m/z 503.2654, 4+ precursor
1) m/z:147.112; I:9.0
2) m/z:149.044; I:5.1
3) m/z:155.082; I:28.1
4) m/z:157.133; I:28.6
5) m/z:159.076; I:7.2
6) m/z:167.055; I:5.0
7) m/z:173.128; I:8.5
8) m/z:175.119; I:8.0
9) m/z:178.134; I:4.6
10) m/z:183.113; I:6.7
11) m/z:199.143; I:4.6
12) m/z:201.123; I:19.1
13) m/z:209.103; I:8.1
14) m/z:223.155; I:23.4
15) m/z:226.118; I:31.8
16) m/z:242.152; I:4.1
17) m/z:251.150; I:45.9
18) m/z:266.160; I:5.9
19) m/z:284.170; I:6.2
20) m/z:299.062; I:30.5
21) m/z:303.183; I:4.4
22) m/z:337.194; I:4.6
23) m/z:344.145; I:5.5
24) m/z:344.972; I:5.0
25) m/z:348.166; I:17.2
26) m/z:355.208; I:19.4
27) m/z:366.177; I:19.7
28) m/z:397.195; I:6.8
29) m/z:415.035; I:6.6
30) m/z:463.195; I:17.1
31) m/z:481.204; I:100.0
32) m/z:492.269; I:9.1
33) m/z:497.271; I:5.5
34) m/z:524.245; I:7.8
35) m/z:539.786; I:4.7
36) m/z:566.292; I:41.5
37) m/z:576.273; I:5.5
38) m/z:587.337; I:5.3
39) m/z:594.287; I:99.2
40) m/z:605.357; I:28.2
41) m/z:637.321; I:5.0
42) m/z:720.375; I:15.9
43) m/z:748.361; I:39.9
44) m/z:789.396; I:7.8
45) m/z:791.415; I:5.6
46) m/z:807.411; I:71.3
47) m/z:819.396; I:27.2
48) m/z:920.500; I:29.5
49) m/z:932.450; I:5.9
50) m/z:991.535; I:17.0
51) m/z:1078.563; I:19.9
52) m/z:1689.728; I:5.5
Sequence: HLDDLPGALSALSDLHAHK (0.99)
Formula: C88H140N26O28; Monoisotopic mass: 2009.0330 Da; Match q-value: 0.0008; Peptide ends: one end was not made by the enzyme
Ion assignments:
  147.112 y1
  284.170 y2
  355.208 y3
  492.269 y4
  605.357 y5
  303.183 y5 2+
  720.375 y6
  807.411 y7
  920.500 y8
  991.535 y9
  1078.563 y10
  539.786 y10 2+
  251.150 b2
  366.177 b3
  481.204 b4
  594.287 b5
  748.361 b7
  819.396 b8
  266.160 y2-H2O
  789.396 y7-H2O
  348.166 b3-H2O
  463.195 b4-H2O
  576.273 b5-H2O
  223.155 a2
  566.292 a5
  155.082 int(PG)
  159.076 int(SA)
  173.128 int(LS-CO)
  183.113 int(LS-H2O)
  201.123 int(LS)
  209.103 int(HA)
  226.118 int(PGA)
  344.145 int(LDD)
  497.271 int(PGALSA)

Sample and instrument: The protease used was trypsin. MS/MS acquired on Q Exactive Plus.